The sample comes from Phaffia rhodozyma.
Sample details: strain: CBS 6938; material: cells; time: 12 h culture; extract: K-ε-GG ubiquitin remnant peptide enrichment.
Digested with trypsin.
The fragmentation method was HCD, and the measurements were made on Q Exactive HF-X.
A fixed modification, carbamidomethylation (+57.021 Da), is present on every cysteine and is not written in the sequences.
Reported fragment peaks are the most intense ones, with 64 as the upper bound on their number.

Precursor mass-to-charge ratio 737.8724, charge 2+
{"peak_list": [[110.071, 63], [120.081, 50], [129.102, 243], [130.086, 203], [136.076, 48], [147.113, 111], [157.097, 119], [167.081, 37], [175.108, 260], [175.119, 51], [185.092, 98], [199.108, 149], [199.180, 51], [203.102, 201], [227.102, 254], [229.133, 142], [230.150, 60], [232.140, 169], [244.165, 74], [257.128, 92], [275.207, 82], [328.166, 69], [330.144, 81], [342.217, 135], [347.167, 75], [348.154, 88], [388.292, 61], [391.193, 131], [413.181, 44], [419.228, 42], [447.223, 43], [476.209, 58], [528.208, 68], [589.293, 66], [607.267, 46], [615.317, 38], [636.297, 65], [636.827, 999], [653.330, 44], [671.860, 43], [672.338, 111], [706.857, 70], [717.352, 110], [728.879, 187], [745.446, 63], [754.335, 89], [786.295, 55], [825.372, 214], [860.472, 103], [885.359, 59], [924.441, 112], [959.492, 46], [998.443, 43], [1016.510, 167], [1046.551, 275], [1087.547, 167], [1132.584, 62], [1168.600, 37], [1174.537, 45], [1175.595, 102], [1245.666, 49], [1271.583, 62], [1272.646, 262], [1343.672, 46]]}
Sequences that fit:
1) TTPEWDEEVLKK 0.99
Modifications: none | Molecular formula: C66H103N15O23 | Calculated monoisotopic mass: 1473.7351 Da | Precursor mass error: -3.3 ppm | Explained intensity: 50% | Cleavages seen: 8 of 11 | Neutral mass: 1473.730 Da | Stretches of unproven order: E7-V9
Matched peaks:
636.827: y10(2+)
1046.551: y8
1272.646: y10
175.108: a2
227.102: PE internal
129.102: y1-18
130.086: y1-17
203.102: b2
199.108: TP internal
147.113: y1
860.472: y7
1175.595: y9
185.092: b2-18
275.207: y2
528.208: PEWD internal
745.446: y6
388.292: y3
786.295: PEWDEE internal
413.181: PEW internal